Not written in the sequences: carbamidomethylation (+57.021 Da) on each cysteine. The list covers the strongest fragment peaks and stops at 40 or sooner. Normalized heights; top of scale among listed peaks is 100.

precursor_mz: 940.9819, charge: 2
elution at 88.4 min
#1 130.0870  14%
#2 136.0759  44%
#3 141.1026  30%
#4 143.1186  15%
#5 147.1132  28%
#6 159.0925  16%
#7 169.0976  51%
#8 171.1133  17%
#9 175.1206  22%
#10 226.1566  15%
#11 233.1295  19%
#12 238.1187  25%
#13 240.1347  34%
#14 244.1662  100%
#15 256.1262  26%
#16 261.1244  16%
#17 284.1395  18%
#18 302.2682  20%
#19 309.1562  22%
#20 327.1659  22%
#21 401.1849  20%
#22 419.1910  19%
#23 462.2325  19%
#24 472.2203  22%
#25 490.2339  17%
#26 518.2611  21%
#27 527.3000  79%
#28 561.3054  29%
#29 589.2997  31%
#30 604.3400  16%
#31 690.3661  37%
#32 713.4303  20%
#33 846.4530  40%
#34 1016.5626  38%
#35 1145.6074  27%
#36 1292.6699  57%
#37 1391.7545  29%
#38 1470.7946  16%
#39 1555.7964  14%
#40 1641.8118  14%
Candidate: APASYVFEGIGVYPWPK
Match probability: 99%
Mods: none | Formula: C93H129N19O23 | Matched intensity: 83% | Bond coverage: 12 of 16 | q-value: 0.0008 | Protein match: Uncharacterized protein (Esi_0103_0021, D8LCE7) | Measured neutral mass: 1879.949 Da | Cleavage: one end was not made by the enzyme
Ion assignments:
- 130.09: y1-NH3
- 136.08: immonium Y
- 141.10: a2
- 143.12: internal GI-CO
- 147.11: y1
- 159.09: immonium W
- 169.10: b2
- 171.11: internal GI
- 226.16: y2-H2O
- 233.13: internal YP-CO
- 240.13: b3
- 244.17: y2
- 261.12: internal YP
- 284.14: internal PW
- 309.16: b4-H2O
- 327.17: b4
- 419.19: internal PASY
- 462.23: a5
- 472.22: b5-H2O
- 490.23: b5
- 518.26: internal PASYV
- 527.30: y4
- 561.31: a6
- 589.30: b6
- 690.37: y5
- 846.45: y7
- 1016.56: y9
- 1145.61: y10
- 1292.67: y11
- 1391.75: y12

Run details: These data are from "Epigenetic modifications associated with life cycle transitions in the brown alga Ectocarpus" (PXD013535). Biological source: Ectocarpus siliculosus. Recorded for this sample: strain: Ec32; material: histones from isolated nuclei; extract: acid-extracted histones, SDS-PAGE gel band, protease digest. The proteins underwent trypsin digestion. Spectra were recorded on Q Exactive HF-X using HCD fragmentation.